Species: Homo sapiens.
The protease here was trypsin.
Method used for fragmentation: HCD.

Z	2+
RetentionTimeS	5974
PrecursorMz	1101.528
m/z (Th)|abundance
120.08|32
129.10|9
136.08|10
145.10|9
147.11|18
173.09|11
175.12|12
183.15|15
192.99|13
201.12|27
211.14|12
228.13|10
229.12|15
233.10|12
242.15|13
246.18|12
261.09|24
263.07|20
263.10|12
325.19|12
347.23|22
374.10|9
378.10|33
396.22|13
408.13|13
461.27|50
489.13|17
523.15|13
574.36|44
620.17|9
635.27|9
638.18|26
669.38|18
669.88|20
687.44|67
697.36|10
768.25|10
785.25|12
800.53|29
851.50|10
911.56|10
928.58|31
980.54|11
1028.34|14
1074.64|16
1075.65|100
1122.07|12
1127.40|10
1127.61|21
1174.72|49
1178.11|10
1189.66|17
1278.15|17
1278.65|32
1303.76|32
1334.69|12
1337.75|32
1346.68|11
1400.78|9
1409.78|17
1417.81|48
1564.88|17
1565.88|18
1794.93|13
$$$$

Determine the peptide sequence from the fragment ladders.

Precursor m/z 1101.528 at 2+ works out to 2201.041 Da neutral mass.

Stepping through the y ions from the C-terminus, beginning from water plus a proton (19.018):
y1 147.11: +128.09 = K
y2 246.18: +99.07 = V
y3 347.23: +101.05 = T
y4 461.27: +114.04 = N
y5 574.36: +113.09 = L/I
y6 687.44: +113.08 = L/I
y7 800.53: +113.09 = L/I
y8 928.58: +128.05 = Q
y9 1075.65: +147.07 = F
y10 1174.72: +99.07 = V
y11 1303.76: +129.04 = E
y12 1417.81: +114.05 = N
y13 1564.88: +147.07 = F
y15 1794.93: +230.05 = perhaps D + D
The whole peptide (MH+) lies 407.12 above the last y ion, matching a gap of unknown composition

b series from the N-terminal end, starting value H+ (1.007):
b2 261.09: +260.08 = tentatively E + M, order unknown
b3 408.13: +147.04 = M(+15.99)
b4 523.15: +115.02 = D
b5 638.18: +115.03 = D
b6 785.25: +147.07 = F
b8 1028.34: +243.09 = tentatively D + Q, or E + N, or G + W, order unknown
b9 1127.40: +99.06 = V

So far the sequence reads [gap 260.08]M[Oxidation]DDFNEVFQLLLNTVK, with masses in place of the unread parts. Mass does not tell L from I, so L stands for either.

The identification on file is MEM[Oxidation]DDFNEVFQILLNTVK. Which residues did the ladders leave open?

ME accounts for the 260.08 gap (calc. 260.083).
Whole peptide: calculated 2201.038 Da, measured 2201.041.

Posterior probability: 95%
Labelled peaks: 147.11 -> y1; 246.18 -> y2; 347.23 -> y3; 461.27 -> y4; 574.36 -> y5; 687.44 -> y6; 800.53 -> y7; 928.58 -> y8; 1075.65 -> y9; 1174.72 -> y10; 1303.76 -> y11; 1417.81 -> y12; 1564.88 -> y13; 1794.93 -> y15; 261.09 -> b2; 408.13 -> b3; 523.15 -> b4; 638.18 -> b5; 785.25 -> b6; 1028.34 -> b8; 1127.40 -> b9; 129.10 -> y1-18; 911.56 -> y8-17; 1400.78 -> y12-17; 620.17 -> b5-18; 233.10 -> a2; 201.12 -> TV internal; 228.13 -> LN internal; 229.12 -> EV internal; 242.15 -> QI internal; 263.07 -> M[Oxidation]D internal; 263.10 -> DF internal; 378.10 -> M[Oxidation]DD internal; 120.08 -> Imm-F; 1565.88 -> y13+i